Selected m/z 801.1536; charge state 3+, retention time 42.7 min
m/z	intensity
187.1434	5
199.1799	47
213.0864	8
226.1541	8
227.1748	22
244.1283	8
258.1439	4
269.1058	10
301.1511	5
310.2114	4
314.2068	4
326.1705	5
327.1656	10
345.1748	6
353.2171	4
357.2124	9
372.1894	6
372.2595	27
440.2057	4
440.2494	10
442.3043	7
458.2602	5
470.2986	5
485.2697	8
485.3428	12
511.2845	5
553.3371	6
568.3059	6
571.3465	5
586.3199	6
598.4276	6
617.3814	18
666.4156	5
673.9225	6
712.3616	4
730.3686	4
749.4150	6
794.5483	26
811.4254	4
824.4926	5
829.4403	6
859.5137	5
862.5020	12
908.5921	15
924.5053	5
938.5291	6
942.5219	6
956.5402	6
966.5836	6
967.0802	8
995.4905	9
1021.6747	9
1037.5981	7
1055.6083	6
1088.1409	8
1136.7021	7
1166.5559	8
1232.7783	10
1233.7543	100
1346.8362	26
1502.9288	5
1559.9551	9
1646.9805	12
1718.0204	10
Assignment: LLSGVTIASGGVLPN(deam)INPVLLPKK [confident, 99%]
Modified residues: deamidation on N15; Formula: C111H193N27O31; Cleavages seen: 18 of 23
Peaks accounted for: 372.26 y(3), 485.34 y(4), 598.43 y(5), 794.55 y(7), 908.59 y(8), 1021.67 y(9), 1136.70 y(10), 1233.75 y(11), 617.38 y(11)²⁺, 1346.84 y(12), 673.92 y(12)²⁺, 1502.93 y(14), 1559.96 y(15), 1646.98 y(16), 1718.02 y(17), 859.51 y(17)²⁺, 966.58 y(19)²⁺, 1088.14 y(22)²⁺, 227.17 b(2), 314.21 b(3), 470.30 b(5), 571.35 b(6), 956.54 b(11), 1055.61 b(12), 353.22 b(4)-H2O, 553.34 b(6)-H2O, 666.42 b(7)-H2O, 824.49 b(9)-H2O, 938.53 b(11)-H2O, 1037.60 b(12)-H2O, 199.18 a(2), 442.30 a(5), 213.09 internal-PN(deam), 226.15 internal-PK, 244.13 internal-SGV, 258.14 internal-LSG, 301.15 internal-SGGV, 310.21 internal-VLP, 326.17 internal-LPN(deam), 345.17 internal-SGVT, 357.21 internal-LSGV, 967.08 y(19)²⁺ isotope

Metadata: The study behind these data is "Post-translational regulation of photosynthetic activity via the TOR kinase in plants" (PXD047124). The sample under study is from Nicotiana benthamiana. Experimental condition: material: leaf; treatment: vehicle (DMSO). Protease for the digest: trypsin. Instrument = Q Exactive; fragmentation = HCD.